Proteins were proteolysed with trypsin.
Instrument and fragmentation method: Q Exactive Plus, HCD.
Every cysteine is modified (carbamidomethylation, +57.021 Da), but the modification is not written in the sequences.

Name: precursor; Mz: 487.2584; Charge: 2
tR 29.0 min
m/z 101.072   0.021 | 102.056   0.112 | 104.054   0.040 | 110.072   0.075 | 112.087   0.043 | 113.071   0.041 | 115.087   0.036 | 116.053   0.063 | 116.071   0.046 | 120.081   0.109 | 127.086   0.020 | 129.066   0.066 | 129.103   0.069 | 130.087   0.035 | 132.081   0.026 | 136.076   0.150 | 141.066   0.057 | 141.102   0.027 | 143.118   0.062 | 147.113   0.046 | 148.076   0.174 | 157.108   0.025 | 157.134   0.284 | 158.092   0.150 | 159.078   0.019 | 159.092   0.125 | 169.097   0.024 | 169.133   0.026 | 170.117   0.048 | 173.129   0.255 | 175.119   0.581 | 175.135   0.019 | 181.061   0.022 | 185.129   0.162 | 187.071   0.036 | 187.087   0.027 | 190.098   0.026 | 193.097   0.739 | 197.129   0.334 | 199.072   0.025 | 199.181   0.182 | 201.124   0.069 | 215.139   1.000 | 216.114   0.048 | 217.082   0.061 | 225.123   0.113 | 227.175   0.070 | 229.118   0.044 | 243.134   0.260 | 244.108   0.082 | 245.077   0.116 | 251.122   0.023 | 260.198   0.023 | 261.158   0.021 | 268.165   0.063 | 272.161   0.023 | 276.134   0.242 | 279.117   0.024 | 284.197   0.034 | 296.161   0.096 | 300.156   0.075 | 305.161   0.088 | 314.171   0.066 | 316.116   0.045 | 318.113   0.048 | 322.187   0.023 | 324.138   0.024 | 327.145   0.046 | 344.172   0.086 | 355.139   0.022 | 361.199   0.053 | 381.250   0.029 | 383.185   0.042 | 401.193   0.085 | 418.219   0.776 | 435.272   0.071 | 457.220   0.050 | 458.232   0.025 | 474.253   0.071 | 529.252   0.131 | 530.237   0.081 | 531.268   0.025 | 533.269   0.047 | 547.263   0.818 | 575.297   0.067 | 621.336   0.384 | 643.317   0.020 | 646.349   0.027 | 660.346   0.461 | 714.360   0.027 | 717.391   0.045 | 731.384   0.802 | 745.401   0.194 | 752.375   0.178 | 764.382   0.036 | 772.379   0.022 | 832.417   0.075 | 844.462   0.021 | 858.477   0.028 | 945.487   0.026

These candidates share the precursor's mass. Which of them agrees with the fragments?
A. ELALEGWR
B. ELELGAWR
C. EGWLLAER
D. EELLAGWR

Pick A, ELALEGWR.

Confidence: 99%
Assigned peaks: a1 = 102.056, imm. R-NH3 = 112.087, y1-H2O = 157.108, internal-LA-CO = 157.134, y1-NH3 = 158.092, internal-EG-CO = 159.078, imm. W = 159.092, y1 = 175.119, internal-LA = 185.129, internal-EG = 187.071, a2 = 215.139, internal-GW-CO = 216.114, b2-H2O = 225.123, b2 = 243.134, internal-GW = 244.108, b3-H2O = 296.161, internal-LEG = 300.156, b3 = 314.171, y2-NH3 = 344.172, y2 = 361.199, y3-NH3 = 401.193, y3 = 418.219, y4-H2O = 529.252, y4-NH3 = 530.237, y4 = 547.263, y5-NH3 = 643.317, y5 = 660.346, y6-NH3 = 714.360, y6 = 731.384, y7 = 844.462